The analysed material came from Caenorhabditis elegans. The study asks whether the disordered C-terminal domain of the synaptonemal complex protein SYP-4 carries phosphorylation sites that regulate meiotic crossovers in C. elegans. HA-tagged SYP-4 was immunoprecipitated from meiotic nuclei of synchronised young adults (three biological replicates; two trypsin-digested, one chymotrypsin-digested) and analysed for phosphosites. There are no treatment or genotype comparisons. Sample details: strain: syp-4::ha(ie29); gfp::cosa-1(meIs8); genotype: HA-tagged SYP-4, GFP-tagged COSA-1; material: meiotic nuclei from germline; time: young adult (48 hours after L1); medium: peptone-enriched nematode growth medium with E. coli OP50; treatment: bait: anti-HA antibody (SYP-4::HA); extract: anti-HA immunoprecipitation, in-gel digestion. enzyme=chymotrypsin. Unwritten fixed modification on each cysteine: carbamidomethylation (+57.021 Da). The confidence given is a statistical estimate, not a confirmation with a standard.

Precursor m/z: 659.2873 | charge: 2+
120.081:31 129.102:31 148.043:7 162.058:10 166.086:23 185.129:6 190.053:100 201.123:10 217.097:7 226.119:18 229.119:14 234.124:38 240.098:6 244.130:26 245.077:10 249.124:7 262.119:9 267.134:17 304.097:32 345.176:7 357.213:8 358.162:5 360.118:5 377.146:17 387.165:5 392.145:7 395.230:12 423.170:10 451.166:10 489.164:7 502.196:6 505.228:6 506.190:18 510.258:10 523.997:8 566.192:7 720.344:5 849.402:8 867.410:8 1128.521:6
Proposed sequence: [Acetyl]-M[Oxidation]NFDEIDKTF (confidence 99%)
PTMs: acetylation on the N-terminus and oxidation on M1
Formula: C58H84N12O21S
Calculated monoisotopic mass: 1316.5595 Da
Error: +0.4 ppm
Cleavages seen: 8 of 9
Residues the ladder does not order: E5-I6
Peak annotations: imm(F) (120.081), a1 (162.058), y1 (166.086), b1 (190.053), internal ID-28 (201.123), internal ID (229.119), internal NF-28 (234.124), b2-64 (240.098), internal DK (244.130), internal DE (245.077), y2-18 (249.124), internal NF (262.119), y2 (267.134), b2 (304.097), internal DKT (345.176), internal IDK (357.213), internal DEI (358.162), internal NFD (377.146), b3-64 (387.165), internal FDE (392.145), y3 (395.230), a3 (423.170), b3 (451.166), b4-64 (502.196), internal FDEI (505.228), internal NFDE (506.190), y4 (510.258), b4 (566.192), y7-18 (849.402), y7 (867.410), y9 (1128.521)